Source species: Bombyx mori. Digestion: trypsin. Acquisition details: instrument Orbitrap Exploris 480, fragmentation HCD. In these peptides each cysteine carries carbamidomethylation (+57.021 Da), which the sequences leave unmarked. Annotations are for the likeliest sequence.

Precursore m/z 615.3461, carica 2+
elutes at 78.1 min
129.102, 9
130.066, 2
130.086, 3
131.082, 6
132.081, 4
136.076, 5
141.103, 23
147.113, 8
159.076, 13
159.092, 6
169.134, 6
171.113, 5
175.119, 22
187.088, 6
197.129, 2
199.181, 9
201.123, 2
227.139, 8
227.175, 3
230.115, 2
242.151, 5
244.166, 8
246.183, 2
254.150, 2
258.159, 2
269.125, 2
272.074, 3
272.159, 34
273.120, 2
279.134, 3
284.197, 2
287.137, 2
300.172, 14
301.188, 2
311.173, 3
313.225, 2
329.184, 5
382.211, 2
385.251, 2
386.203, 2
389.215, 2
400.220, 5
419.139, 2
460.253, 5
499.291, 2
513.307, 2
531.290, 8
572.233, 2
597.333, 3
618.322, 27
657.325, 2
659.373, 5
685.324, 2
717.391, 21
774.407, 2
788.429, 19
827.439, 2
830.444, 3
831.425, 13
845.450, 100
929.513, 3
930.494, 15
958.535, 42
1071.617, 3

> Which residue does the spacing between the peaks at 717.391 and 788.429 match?
The step is 71.038; alanine (A) has residue mass 71.037 and matches it.

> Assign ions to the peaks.
y1 at 175.119; y3 at 389.215; y4 at 460.253; y5 at 531.290; y6 at 618.322; y7 at 717.391; y8 at 788.429; y9 at 845.450; y10 at 958.535; y11 at 1071.617; b2 at 159.076; b3 at 272.159; b6 at 513.307; y2-NH3 at 273.120; y8-NH3++ at 386.203; y9-H2O at 827.439; b3-H2O at 254.150; a2 at 131.082; a3 at 244.166; internal IG at 171.113; internal II-CO at 199.181; internal II at 227.175; internal SAA at 230.115; internal IGA at 242.151; internal IIG at 284.197; internal AVSA at 329.184

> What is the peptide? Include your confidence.
  SAIIGAVSAAVDR, 99%

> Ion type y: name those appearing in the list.
y1, y3, y4, y5, y6, y7, y8, y9, y10 and y11.

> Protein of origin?
Pyrroline-5-carboxylate reductase (A0A8R2ALA7), residues 258 to 270 (other genes whose proteins hold it: 1).

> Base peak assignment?
Ion: y9. m/z: 845.450. Corresponds to the last 9 residues (GAVSAAVDR), charge 1+.